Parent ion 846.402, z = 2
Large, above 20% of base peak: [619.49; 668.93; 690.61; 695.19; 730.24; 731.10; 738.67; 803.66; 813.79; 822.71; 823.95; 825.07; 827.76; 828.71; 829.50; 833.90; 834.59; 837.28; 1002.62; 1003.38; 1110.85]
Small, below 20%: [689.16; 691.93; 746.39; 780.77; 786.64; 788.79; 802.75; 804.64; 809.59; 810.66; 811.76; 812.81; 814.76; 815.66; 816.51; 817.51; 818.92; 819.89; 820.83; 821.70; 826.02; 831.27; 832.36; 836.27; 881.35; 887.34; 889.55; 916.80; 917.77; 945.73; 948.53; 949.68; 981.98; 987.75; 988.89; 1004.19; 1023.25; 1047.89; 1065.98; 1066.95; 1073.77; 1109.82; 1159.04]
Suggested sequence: TDSPDEMIIAGWQTK (high, 95%)
PTMs: none
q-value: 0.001
Stretches of unproven order: T1-S3, P4-M7, G11-K15
Annotation: 619.49 is y5, 690.61 is y6, 803.66 is y7, 916.80 is y8, 695.19 is y12++, 889.55 is b8, 1002.62 is b9, 786.64 is y7-NH3, 837.28 is p-H2O++, 804.64 is y7 isotope, 917.77 is y8 isotope

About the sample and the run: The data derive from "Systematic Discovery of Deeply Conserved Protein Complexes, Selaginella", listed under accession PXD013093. In terms of species, the sample is from Selaginella moellendorffii. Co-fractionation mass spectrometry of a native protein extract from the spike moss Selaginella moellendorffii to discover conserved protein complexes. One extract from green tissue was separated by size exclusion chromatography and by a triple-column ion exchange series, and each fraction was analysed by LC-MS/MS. Conditions of this sample: run type: fraction series; material: green tissue; extract: native protein extract, size exclusion chromatography; fraction: SEC fraction 26. Protein digestion was performed with trypsin. Mass spectrometer: Orbitrap Fusion Lumos. Low-resolution MS/MS; allow 0.5 m/z on fragment masses.